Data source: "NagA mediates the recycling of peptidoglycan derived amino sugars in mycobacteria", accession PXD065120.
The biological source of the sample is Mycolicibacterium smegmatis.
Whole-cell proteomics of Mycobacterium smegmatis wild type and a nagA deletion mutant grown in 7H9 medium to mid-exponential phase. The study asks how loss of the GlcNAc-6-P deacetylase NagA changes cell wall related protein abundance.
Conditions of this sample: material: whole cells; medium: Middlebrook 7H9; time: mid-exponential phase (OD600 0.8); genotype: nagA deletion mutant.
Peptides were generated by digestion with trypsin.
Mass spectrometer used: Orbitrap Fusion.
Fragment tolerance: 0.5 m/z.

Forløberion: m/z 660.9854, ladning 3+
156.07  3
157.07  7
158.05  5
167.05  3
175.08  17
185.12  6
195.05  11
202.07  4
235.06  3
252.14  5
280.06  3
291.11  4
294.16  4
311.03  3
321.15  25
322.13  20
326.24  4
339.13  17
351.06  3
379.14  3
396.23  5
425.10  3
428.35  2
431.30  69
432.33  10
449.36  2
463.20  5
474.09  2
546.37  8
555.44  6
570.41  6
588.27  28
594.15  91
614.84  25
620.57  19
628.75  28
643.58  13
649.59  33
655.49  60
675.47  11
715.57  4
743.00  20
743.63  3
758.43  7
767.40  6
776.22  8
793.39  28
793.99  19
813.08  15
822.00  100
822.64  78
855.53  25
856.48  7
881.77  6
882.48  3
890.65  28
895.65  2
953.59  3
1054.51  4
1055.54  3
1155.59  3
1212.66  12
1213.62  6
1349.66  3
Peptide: SNHGTC[Carbamidomethyl]ANQRPIVDAGQR
Assignment confidence: 99%
Calculated mass: 1979.9344 Da
Precursor error: -0.0 ppm
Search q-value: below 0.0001
From protein: DNA-directed RNA polymerase subunit beta (rpoB, P60281)
Species: Mycolicibacterium smegmatis
Neutral mass: 1979.934 Da
Residues the ladder does not order: S1-N2, C6-N8, Q9-R10, I12-V13, A15-Q17
Matched peaks:
156.07  3 none
157.07  7 y1-H2O
158.05  5 none
167.05  3 none
175.08  17 y1
185.12  6 b2-NH3
195.05  11 none
202.07  4 b2
235.06  3 none
252.14  5 none
280.06  3 none
291.11  4 none
294.16  4 none
311.03  3 a3
321.15  25 b3-H2O
322.13  20 none
326.24  4 none
339.13  17 b3
351.06  3 none
379.14  3 b4-NH3
396.23  5 b4
425.10  3 none
428.35  2 y8^2
431.30  69 y4
432.33  10 y4 iso1
449.36  2 none
463.20  5 none
474.09  2 none
546.37  8 y5
555.44  6 none
570.41  6 y10^2
588.27  28 none
594.15  91 y16^3
614.84  25 none
620.57  19 none
628.75  28 none
643.58  13 none
649.59  33 none
655.49  60 none
675.47  11 none
715.57  4 none
743.00  20 y13^2
743.63  3 none
758.43  7 y7
767.40  6 none
776.22  8 b14^2
793.39  28 y14^2
793.99  19 none
813.08  15 y15-H2O^2
822.00  100 y15^2
822.64  78 none
855.53  25 y8
856.48  7 y8 iso1
881.77  6 none
882.48  3 none
890.65  28 y16^2
895.65  2 none
953.59  3 none
1054.51  4 none
1055.54  3 none
1155.59  3 none
1212.66  12 none
1213.62  6 none
1349.66  3 none